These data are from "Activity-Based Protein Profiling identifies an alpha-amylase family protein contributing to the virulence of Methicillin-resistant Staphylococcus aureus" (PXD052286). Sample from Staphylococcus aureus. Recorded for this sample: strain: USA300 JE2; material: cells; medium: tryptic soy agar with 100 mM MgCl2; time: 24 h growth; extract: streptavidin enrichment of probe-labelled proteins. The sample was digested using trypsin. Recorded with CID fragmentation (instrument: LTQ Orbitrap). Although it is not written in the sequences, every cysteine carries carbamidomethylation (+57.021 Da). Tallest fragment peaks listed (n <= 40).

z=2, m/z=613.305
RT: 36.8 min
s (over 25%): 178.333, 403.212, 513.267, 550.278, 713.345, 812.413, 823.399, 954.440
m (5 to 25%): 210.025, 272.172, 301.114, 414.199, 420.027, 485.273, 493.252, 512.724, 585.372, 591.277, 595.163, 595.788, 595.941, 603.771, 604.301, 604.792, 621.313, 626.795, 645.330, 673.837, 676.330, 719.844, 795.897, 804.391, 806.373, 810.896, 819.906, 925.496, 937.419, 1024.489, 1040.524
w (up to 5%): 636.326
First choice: GQDLVYFMPR
ID confidence: 0.99
Monoisotopic mass: 1224.5961 Da; Explained intensity: 70%; Bond coverage: 7 of 9; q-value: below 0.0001; Organism: Staphylococcus aureus; Stretches of unproven order: G1-Q2, P9-R10
Identified fragments: {"y2": 272.172, "y3": 403.212, "y4": 550.278, "y5": 713.345, "y6": 812.413, "y7": 925.496, "y8": 1040.524, "b3": 301.114, "b4": 414.199, "b5": 513.267, "b6": 676.330, "b7": 823.399, "b8": 954.440, "b7-NH3": 806.373, "b8-NH3": 937.419, "a5": 485.273, "precursor-H2O^2+": 604.301, "precursor-NH3^2+": 604.792}